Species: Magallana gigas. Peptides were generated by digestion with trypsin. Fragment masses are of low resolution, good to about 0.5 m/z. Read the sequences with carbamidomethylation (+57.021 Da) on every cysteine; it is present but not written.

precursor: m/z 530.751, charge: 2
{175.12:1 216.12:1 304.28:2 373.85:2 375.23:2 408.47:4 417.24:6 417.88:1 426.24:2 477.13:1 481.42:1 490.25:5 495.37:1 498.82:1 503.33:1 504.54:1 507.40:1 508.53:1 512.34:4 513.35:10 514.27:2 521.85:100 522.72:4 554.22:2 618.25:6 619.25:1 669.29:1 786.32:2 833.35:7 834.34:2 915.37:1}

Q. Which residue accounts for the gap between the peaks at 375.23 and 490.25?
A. That is a gap of 115.02, so it matches aspartate (D) (residue mass 115.03).

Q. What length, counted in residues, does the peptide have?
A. Residue count: 9.

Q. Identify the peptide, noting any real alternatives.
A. QVSQQDAER
ID confidence: 90%

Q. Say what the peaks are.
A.
| m/z | ion |
|---|---|
| 175.12 | y1 |
| 375.23 | y3 |
| 490.25 | y4 |
| 618.25 | y5 |
| 833.35 | y7 |
| 417.24 | y7(2+) |
| 521.85 | parent-18(2+) |
| 619.25 | y5+i |
| 834.34 | y7+i |

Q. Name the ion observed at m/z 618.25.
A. That peak, m/z 618.25, is y5: the last 5 residues (QDAER), charge 1+.